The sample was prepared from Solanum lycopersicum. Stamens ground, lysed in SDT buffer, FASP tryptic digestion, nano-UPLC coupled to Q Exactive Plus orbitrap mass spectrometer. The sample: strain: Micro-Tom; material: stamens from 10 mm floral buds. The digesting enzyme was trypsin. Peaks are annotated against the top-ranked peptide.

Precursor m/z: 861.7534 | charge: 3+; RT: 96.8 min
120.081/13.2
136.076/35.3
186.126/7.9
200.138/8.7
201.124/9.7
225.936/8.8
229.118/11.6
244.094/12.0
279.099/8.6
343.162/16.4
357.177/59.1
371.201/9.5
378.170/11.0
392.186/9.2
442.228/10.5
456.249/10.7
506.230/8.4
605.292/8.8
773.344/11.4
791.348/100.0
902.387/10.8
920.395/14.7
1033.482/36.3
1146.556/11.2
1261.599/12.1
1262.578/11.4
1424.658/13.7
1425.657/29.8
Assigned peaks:
371.20: y(3)
791.35: y(6)
920.40: y(7)
1033.48: y(8)
1146.56: y(9)
1261.60: y(10)
1424.66: y(11)
229.12: b(2)
357.18: b(3)
456.25: b(4)
773.34: y(6)-H2O
902.39: y(7)-H2O
201.12: a(2)
244.09: internal-DQ
279.10: internal-YD
343.16: internal-DQV
442.23: internal-DQVV
136.08: imm. Y
Match: IDQVVYDLNVYDILEPC[+57.0215]YHSK (very high)
Modified residues: carbamidomethylation on C17; Precursor mass error: +0.8 ppm; Explained intensity: 77%; Bonds covered: 10 of 20; Precursor neutral mass: 2582.238 Da; Residues whose order the peaks leave open: I1-D2, V5-V10, P16-Y18, H19-K21